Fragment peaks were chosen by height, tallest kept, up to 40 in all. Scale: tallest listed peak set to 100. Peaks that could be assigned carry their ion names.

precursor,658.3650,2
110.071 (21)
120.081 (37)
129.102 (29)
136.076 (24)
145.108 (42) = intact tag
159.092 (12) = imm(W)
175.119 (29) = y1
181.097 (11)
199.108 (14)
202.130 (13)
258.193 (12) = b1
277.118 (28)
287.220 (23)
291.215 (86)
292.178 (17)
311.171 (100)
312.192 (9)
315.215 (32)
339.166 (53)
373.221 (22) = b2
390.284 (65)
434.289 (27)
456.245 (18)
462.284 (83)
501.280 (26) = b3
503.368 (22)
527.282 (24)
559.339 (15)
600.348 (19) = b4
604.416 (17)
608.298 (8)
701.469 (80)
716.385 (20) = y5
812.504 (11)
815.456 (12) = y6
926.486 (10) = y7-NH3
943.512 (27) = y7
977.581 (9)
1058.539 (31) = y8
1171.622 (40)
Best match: (itraq4)-LDQVLQWNR
Match confidence: secure
PTMs: an iTRAQ 4-plex tag on the N-terminus
Formula: C56[13C]3H94N17[15N]O16
Precursor error: -0.9 ppm
Cleavages seen: 5 of 8
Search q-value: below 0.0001
Protein's organism: Mus musculus
Neutral mass: 1314.715 Da
Order not shown by the fragments: L5-N8

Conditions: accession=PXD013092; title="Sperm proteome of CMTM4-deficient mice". Sample organism: Mus musculus. Experimental condition: material: sperm; itraq mix: Cmtm4 knockout and wild type. Proteins were digested with trypsin. Data were collected on Q Exactive.